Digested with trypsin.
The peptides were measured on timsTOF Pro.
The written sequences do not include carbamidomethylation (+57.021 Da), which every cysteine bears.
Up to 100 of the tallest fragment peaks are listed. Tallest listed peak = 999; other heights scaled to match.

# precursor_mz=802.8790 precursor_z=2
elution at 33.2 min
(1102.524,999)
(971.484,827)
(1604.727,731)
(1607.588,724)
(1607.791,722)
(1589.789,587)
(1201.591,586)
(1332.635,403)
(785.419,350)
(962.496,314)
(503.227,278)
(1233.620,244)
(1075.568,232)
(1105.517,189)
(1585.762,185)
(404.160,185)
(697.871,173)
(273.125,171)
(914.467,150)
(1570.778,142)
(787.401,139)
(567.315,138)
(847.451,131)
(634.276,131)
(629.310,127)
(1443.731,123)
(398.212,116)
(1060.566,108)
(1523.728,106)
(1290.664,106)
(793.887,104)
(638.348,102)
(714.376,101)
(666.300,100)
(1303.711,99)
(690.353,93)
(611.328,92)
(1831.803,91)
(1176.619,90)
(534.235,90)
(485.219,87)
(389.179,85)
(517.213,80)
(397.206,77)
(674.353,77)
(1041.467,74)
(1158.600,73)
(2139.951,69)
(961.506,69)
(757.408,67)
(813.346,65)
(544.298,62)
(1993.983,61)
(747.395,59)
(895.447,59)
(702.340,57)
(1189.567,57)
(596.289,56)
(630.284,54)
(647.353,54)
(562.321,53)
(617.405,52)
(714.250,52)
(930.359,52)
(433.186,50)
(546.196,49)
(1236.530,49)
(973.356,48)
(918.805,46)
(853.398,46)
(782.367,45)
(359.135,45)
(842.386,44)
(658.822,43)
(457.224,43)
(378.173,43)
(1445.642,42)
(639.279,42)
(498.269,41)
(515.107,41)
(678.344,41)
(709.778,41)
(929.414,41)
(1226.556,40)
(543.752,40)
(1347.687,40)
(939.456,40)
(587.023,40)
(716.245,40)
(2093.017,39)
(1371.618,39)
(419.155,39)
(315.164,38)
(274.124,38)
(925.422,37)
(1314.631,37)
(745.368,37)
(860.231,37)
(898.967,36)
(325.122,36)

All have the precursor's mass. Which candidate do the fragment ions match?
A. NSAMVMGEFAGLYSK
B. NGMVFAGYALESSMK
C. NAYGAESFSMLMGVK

A
b and y ions matched in the spectrum: 14 for A, 0 for B and 0 for C.

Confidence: 99%
Marked peaks:
* 397.206 = y3
* 404.160 = b4
* 485.219 = b5-H2O
* 503.227 = b5
* 567.315 = y5
* 634.276 = b6
* 638.348 = y6
* 702.340 = y13++
* 785.419 = y7
* 914.467 = y8
* 971.484 = y9
* 1102.524 = y10
* 1201.591 = y11
* 1314.631 = y12-H2O
* 1332.635 = y12
* 1371.618 = b13